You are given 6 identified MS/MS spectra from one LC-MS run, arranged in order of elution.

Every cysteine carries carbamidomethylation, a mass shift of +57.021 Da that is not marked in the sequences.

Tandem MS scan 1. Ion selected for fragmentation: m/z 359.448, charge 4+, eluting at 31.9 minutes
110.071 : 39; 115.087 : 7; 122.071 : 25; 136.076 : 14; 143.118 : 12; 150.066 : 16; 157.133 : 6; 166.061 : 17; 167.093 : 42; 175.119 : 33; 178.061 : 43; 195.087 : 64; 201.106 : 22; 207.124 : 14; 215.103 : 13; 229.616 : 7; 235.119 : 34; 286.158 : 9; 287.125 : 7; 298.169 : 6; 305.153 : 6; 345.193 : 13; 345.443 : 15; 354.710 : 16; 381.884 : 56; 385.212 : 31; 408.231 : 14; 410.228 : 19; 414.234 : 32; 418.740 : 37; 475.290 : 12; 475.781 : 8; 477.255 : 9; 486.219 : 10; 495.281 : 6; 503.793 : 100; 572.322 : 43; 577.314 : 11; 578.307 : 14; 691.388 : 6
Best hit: GHPHGLQITYRR (very strong)
Molecular formula: C63H99N23O16 | Observed mass: 1433.763 Da
Annotated peaks: y1 = 175.119, y4^2 = 298.169, y5^2 = 354.710, y6^2 = 418.740, y8^2 = 503.793, y9^2 = 572.322, y9^3 = 381.884, y10^3 = 414.234, y11^4 = 345.193, b2 = 195.087, b4^2 = 215.103, b5 = 486.219, y3-NH3 = 477.255, y4-H2O = 577.314, y4-NH3 = 578.307, y5-NH3 = 691.388, y6-NH3^2 = 410.228, y8-NH3^2 = 495.281, a2 = 167.093, internal-HP-CO = 207.124, internal-HP = 235.119, imm. H = 110.071, imm. Y = 136.076, y11^4 isotope = 345.443

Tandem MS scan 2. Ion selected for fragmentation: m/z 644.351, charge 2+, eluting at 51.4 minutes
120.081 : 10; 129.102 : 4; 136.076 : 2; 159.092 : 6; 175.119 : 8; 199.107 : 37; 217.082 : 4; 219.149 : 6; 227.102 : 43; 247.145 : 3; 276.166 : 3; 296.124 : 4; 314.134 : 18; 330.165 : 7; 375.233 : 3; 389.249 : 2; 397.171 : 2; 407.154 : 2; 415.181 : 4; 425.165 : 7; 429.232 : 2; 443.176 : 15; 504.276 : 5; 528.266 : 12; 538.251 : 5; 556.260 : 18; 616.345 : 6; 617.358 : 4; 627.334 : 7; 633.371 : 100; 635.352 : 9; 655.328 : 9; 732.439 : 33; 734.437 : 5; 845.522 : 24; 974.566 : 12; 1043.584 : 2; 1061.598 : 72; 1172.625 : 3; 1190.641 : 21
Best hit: PESELVPFLTR (very strong)
Molecular formula: C59H94N14O18 | Observed mass: 1286.687 Da
Annotated peaks: y1 = 175.119, y2 = 276.166, y3 = 389.249, y5 = 633.371, y6 = 732.439, y7 = 845.522, y8 = 974.566, y9 = 1061.598, y10 = 1190.641, b2 = 227.102, b3 = 314.134, b4 = 443.176, b5 = 556.260, b6 = 655.328, y5-NH3 = 616.345, y9-H2O = 1043.584, y10-H2O = 1172.625, b3-H2O = 296.124, b4-H2O = 425.165, b5-H2O = 538.251, a2 = 199.107, a4 = 415.181, a5 = 528.266, a6 = 627.334, internal-ES = 217.082, internal-SEL = 330.165, internal-SELV = 429.232, imm. F = 120.081

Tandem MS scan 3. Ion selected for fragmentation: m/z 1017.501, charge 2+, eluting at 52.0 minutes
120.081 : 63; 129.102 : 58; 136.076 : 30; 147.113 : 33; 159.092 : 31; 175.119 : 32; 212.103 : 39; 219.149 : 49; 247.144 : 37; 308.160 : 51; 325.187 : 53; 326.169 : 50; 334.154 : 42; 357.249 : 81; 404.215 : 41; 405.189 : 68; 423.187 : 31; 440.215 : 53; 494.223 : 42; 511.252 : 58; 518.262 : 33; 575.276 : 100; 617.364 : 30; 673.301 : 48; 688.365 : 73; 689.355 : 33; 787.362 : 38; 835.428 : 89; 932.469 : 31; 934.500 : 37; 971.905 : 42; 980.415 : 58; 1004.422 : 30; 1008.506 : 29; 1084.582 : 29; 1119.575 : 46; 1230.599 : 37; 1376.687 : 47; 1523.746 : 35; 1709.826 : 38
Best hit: NPLDAFEQGQVFLGNKEQ (very strong)
Molecular formula: C90H136N24O30 | Observed mass: 2032.987 Da
Annotated peaks: y3 = 404.215, y4 = 518.262, y5 = 575.276, y6 = 688.365, y7 = 835.428, y8 = 934.500, y10 = 1119.575, y12 = 1376.687, y13 = 1523.746, y15 = 1709.826, b2 = 212.103, b3 = 325.187, b4 = 440.215, b5 = 511.252, b7 = 787.362, y11-NH3 = 1230.599, b3-NH3 = 308.160, b4-NH3 = 423.187, b5-NH3 = 494.223, prec-H2O^2 = 1008.506, internal-VF-CO = 219.149, internal-VF = 247.144, internal-PLD = 326.169, imm. F = 120.081

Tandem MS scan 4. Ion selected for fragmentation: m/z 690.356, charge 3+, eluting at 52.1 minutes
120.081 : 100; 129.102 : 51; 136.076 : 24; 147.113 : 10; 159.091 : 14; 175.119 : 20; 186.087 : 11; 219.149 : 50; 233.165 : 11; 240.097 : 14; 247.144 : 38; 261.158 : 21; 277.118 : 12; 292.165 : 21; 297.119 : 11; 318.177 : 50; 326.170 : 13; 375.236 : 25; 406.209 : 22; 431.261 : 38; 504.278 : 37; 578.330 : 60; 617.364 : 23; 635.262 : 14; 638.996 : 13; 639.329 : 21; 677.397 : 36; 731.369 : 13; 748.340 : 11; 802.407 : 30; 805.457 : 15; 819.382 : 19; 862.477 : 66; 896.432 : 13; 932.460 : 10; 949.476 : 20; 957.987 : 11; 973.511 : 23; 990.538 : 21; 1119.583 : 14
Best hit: YKNPLDAFEQGQVFLGNK picked at isotope +1 (strong)
Molecular formula: C95H142N24O28 | Observed mass: 2068.046 Da (M+1 peak)
Annotated peaks: y1 = 147.113, y2 = 261.158, y3 = 318.177, y4 = 431.261, y5 = 578.330, y6 = 677.397, y7 = 805.457, y8 = 862.477, y9 = 990.538, y10 = 1119.583, b2 = 292.165, b3 = 406.209, b6 = 731.369, b7 = 802.407, b8 = 949.476, y1-H2O = 129.102, y9-NH3 = 973.511, b8-NH3 = 932.460, internal-QG = 186.087, internal-VF-CO = 219.149, internal-VF = 247.144, internal-FE = 277.118, internal-PLD = 326.170, imm. F = 120.081, imm. Y = 136.076

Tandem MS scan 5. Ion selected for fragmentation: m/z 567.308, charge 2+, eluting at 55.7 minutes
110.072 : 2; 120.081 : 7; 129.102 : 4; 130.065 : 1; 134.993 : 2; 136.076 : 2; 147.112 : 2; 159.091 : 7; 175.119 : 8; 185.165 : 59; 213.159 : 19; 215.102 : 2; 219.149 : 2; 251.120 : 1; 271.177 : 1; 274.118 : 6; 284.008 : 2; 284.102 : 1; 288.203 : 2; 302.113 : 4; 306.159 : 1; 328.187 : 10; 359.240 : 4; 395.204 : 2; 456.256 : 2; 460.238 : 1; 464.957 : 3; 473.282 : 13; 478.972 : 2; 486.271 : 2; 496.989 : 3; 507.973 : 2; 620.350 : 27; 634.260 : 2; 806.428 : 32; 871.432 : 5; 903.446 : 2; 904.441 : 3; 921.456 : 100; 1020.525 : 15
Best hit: IVDWFNALR (very strong)
Molecular formula: C54H80N14O13 | Observed mass: 1132.601 Da
Annotated peaks: y1 = 175.119, y2 = 288.203, y3 = 359.240, y4 = 473.282, y5 = 620.350, y6 = 806.428, y7 = 921.456, y8 = 1020.525, b2 = 213.159, b3 = 328.187, y2-NH3 = 271.177, y4-NH3 = 456.256, y6-NH3^2 = 395.204, y7-H2O = 903.446, a2 = 185.165, internal-VD = 215.102, internal-DW-CO = 274.118, internal-DW = 302.113, imm. F = 120.081, imm. W = 159.091

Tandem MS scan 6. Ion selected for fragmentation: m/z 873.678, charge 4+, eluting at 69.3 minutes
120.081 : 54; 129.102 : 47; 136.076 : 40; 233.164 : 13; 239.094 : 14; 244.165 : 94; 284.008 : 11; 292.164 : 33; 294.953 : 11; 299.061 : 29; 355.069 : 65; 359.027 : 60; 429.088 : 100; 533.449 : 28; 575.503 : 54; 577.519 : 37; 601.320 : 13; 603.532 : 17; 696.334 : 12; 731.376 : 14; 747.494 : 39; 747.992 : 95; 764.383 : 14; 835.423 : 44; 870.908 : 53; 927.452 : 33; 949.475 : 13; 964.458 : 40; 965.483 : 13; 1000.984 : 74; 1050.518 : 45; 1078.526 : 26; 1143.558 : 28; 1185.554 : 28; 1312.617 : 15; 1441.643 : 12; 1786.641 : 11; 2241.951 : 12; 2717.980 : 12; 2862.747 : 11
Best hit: YKNPLDAFEQGQVFLGNKEQGYEAYEDLPK picked at isotope +1 (strong)
Molecular formula: C159H232N38O51 | Observed mass: 3490.683 Da (M+1 peak)
Annotated peaks: y2 = 244.165, y5 = 601.320, y6 = 764.383, y7 = 835.423, y8 = 964.458, y11 = 1312.617, y12 = 1441.643, y15^2 = 870.908, y16^2 = 927.452, y17^2 = 1000.984, y18^2 = 1050.518, b2 = 292.164, b6 = 731.376, b8 = 949.475, b9 = 1078.526, b12^2 = 696.334, y1-H2O = 129.102, imm. F = 120.081, imm. Y = 136.076

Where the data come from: The origin of the sample is Homo sapiens. The spectra were recorded with HCD fragmentation.